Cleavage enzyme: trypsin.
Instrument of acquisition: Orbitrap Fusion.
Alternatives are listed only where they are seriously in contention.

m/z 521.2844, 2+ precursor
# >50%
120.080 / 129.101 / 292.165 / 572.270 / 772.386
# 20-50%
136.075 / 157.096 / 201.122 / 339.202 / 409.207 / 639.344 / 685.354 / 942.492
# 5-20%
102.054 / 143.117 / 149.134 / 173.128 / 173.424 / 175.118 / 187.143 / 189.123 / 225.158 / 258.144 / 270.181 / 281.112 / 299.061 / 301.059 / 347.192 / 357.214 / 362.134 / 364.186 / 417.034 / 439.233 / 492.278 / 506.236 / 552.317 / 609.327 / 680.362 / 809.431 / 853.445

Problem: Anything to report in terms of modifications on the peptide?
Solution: The answer is no.

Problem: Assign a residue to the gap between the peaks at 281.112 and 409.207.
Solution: The spacing of 128.095 matches lysine (K), whose residue mass is 128.095.

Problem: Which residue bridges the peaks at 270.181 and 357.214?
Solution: That is a gap of 87.033, so it matches serine (S) (residue mass 87.032).

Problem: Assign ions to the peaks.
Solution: [(281.112, "y2"), (409.207, "y3"), (572.270, "y4"), (685.354, "y5"), (772.386, "y6"), (942.492, "y8"), (157.096, "b2"), (270.181, "b3"), (357.214, "b4"), (339.202, "b4-H2O"), (129.101, "a2"), (173.128, "int. IS-CO"), (201.122, "int. IS"), (258.144, "int. GIS"), (292.165, "int. YK"), (364.186, "int. SIY"), (439.233, "int. YKF"), (492.278, "int. SIYK"), (552.317, "int. IYKF"), (120.080, "imm F"), (136.075, "imm Y")]

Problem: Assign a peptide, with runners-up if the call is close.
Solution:
* VGISIYKFD: 99%

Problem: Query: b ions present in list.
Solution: b2, b3 and b4.

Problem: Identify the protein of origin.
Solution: D-galactose/methyl-galactoside binding periplasmic protein MglB (ABID13_000051, A0A3E2VFC3, Enterocloster citroniae), residues 72 to 80; number of other genes with the same peptide: 1.

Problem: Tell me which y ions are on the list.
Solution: y2, y3, y4, y5, y6 and y8.